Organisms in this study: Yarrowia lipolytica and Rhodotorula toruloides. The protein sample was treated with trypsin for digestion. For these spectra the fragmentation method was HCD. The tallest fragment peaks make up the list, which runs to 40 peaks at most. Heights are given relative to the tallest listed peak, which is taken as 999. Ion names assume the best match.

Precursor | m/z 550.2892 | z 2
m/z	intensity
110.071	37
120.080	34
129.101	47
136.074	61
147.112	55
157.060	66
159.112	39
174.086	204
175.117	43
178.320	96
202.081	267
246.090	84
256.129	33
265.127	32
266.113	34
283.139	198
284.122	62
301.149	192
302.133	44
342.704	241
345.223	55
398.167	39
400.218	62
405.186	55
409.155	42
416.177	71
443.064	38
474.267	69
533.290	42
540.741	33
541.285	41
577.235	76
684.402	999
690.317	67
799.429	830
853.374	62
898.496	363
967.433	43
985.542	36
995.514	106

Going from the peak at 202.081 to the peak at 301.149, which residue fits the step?
Peak-to-peak difference 99.068; matches valine (V), residue mass 99.068.

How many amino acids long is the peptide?
The peptide has 10 residues.

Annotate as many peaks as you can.
175.117,y1 +R
345.223,y3 +VA
474.267,y4 +E
684.402,y6 +PI
342.704,y6++
799.429,y7 +D
400.218,y7++
898.496,y8 +V
202.081,b2 +NS
301.149,b3 +V
416.177,b4 +D
283.139,b3-H2O
284.122,b3-NH3
398.167,b4-H2O
174.086,a2
541.285,precursor-H2O++
302.133,internal-SVD

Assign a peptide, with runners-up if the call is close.
* NSVDPIEVAR (firm, 99%)